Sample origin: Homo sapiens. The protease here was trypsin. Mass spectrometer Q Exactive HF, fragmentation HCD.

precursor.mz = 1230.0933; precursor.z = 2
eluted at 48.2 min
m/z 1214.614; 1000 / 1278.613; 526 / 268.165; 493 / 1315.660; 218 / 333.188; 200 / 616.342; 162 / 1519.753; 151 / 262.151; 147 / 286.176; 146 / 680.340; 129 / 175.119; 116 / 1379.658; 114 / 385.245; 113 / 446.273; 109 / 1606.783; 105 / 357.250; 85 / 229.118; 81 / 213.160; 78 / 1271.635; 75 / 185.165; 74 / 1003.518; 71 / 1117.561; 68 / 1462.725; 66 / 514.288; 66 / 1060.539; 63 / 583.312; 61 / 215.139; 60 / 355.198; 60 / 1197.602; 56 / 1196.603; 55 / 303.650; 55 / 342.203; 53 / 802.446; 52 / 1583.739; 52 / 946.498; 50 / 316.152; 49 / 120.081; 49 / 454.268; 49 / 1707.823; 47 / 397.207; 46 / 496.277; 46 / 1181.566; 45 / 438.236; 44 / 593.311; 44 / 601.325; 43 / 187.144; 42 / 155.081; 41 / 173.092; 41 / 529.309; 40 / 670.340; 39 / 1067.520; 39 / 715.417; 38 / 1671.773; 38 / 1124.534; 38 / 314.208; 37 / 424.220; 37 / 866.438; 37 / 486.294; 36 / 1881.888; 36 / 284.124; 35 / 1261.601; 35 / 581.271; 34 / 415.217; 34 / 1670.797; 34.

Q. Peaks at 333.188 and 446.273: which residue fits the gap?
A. For a gap of 113.085, the match is leucine or isoleucine (L/I), with residue mass 113.084.

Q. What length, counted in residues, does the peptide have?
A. 26 amino acid residues.

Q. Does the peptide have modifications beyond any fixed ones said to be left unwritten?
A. Yes, the peptide has oxidation on M22.

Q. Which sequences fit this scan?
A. {"ATLVESSTSGFTPGGGGSSVSM[+15.9949]IASR": "99%"}

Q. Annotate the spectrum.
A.
120.081: imm F
155.081: b2-H2O+
173.092: b2+
175.119: y1+
185.165: internal LV-CO
187.144: internal TL-CO
213.160: internal LV
215.139: internal TL
229.118: internal VE
262.151: y2+
268.165: b3-H2O+
286.176: b3+
314.208: internal TLV
316.152: internal VES
333.188: y3+
342.203: internal LVE
357.250: a4+
385.245: b4+
446.273: y4+
486.294: a5+
496.277: b5-H2O+
514.288: b5+
529.309: y5-CH4SO+
583.312: b6-H2O+
593.311: y5+
601.325: b6+
616.342: y6-CH4SO+
670.340: b7-H2O+
680.340: y6+
802.446: y8-CH4SO+
866.438: y8+
946.498: y10-CH4SO+
1003.518: y11-CH4SO+
1060.539: y12-CH4SO+
1067.520: y11+
1117.561: y13-CH4SO+
1124.534: y12+
1181.566: b12+
1214.614: y14-CH4SO+
1261.601: y14-NH3+
1278.613: b13+
1315.660: y15-CH4SO+
1379.658: y15+
1462.725: y16-CH4SO+
1519.753: y17-CH4SO+
1583.739: y17+
1606.783: y18-CH4SO+
1670.797: y18+
1707.823: y19-CH4SO+
1881.888: y21-CH4SO+

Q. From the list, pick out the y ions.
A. y1, y2, y3, y4, y5, y6, y8, y11, y12, y15, y17 and y18.

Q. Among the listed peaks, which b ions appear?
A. b2, b3, b4, b5, b6, b12 and b13.

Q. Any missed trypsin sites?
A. It has none.

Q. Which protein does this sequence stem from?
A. Nuclear autoantigenic sperm protein (NASP, P49321), residues 672 to 697.